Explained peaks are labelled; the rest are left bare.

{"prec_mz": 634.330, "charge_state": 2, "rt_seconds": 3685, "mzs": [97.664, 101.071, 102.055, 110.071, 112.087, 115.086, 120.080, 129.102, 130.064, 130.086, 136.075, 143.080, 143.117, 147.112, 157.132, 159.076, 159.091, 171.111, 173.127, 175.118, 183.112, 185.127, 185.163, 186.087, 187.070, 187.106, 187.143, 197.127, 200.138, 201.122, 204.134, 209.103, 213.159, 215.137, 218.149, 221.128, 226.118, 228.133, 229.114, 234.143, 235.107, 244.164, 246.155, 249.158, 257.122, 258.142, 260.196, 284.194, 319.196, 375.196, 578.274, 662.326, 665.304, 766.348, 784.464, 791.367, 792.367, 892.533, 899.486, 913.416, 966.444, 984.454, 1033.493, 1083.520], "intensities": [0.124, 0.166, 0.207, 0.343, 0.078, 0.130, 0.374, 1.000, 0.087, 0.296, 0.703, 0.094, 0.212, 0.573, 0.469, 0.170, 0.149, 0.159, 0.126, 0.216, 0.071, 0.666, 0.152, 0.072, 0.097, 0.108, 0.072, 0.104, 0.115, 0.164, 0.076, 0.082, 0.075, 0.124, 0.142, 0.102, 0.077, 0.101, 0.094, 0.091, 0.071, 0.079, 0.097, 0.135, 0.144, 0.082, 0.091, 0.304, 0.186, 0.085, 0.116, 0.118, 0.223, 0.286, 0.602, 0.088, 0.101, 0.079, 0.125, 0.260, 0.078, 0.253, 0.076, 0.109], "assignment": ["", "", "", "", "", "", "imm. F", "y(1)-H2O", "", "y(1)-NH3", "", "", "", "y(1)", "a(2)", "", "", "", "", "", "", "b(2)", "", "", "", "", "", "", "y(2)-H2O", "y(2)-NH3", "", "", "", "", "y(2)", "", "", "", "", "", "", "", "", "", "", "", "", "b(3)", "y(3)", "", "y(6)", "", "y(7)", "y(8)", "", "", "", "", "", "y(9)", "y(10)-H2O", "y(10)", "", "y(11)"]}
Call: ALVAFTSSGDTAK
Match confidence: firm, 99%
Also possible: none found
Chemical formula: C55H90N14O20
Monoisotopic mass: 1266.6456 Da
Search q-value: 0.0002
Precursor neutral mass: 1266.645 Da
Residues whose order the peaks leave open: A1-L2, S8-D10

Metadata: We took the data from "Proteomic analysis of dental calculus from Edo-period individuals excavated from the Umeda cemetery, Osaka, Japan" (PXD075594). Recorded for this sample: organism: Homo sapiens; material: dental calculus (archaeological). The proteins had been digested by trypsin. Peptides were fragmented with HCD and the spectra were recorded on Q Exactive Plus.